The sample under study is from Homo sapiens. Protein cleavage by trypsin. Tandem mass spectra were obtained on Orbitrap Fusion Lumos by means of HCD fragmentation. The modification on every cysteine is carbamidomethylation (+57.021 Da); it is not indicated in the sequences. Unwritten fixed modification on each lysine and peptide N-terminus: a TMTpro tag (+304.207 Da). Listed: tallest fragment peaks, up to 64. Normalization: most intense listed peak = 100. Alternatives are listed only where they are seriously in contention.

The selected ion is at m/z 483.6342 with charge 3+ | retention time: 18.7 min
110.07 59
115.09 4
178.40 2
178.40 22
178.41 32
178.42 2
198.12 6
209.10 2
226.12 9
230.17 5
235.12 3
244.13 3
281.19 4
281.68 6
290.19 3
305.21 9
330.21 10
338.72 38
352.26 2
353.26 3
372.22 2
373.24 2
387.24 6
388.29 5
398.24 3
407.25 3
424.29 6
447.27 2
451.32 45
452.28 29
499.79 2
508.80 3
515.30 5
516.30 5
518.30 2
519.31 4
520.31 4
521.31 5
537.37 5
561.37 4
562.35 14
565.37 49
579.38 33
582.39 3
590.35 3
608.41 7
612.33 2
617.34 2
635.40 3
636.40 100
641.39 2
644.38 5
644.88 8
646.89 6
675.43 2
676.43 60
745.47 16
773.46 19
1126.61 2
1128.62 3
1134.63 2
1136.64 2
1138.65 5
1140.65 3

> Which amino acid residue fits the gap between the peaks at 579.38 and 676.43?
Observed 97.05, residue mass 97.05, matched to proline (P).

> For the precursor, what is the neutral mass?
Using (m/z − 1.00728) × 3, the mass is 1447.881 Da.

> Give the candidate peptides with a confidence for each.
FLAHPQK (99%)

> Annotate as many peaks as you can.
[(451.32, "y1"), (579.38, "y2"), (290.19, "y2++"), (676.43, "y3"), (338.72, "y3++"), (407.25, "y4++"), (452.28, "b1"), (565.37, "b2"), (636.40, "b3"), (773.46, "b4"), (387.24, "b4++"), (499.79, "b6++"), (561.37, "y2-H2O"), (562.35, "y2-NH3"), (281.68, "y2-NH3++"), (330.21, "y3-NH3++"), (424.29, "a1"), (537.37, "a2"), (608.41, "a3"), (745.47, "a4"), (198.12, "internal PQ-CO"), (209.10, "internal AH"), (226.12, "internal PQ"), (235.12, "internal HP"), (110.07, "immonium H"), (305.21, "intact tag")]

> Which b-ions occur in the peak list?
b1, b2, b3, b4 and b6.

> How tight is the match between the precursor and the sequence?
m/z (calc) = 483.6338; error = +0.8 ppm.

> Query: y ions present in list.
y1, y2, y3 and y4.